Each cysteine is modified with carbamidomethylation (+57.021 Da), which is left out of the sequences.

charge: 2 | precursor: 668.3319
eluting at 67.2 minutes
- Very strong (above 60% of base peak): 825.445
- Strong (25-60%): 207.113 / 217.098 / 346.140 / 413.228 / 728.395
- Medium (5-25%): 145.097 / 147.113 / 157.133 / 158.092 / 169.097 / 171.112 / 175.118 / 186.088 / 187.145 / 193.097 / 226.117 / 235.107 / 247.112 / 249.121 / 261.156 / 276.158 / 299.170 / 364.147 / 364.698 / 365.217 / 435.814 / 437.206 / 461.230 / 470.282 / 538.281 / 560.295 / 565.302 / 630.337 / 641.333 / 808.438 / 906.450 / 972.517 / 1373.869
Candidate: FSEFPPAVAENK
Match confidence: 0.99
Monoisotopic mass: 1334.6507 Da | Precursor error: -1.1 ppm | From protein: tRNA uridine(34) hydroxylase (trhO, Q1LQD7) | Residues: 159-170 | Taxon: Cupriavidus metallidurans
Fragment annotation: 147.11 -> y1, 169.10 -> int(PA), 171.11 -> int(AV), 207.11 -> a2, 217.10 -> b2-H2O, 235.11 -> b2, 261.16 -> y2, 346.14 -> b3-H2O, 364.15 -> b3, 364.70 -> y7++, 365.22 -> int(PPAV), 413.23 -> y8++, 461.23 -> y4, 560.30 -> y5, 728.40 -> y7, 825.45 -> y8, 972.52 -> y9

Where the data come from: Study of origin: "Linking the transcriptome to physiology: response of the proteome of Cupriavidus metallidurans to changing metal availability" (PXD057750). Sample origin: Cupriavidus metallidurans CH34. Digestion: trypsin. Instrument: Orbitrap Exploris 480, HCD.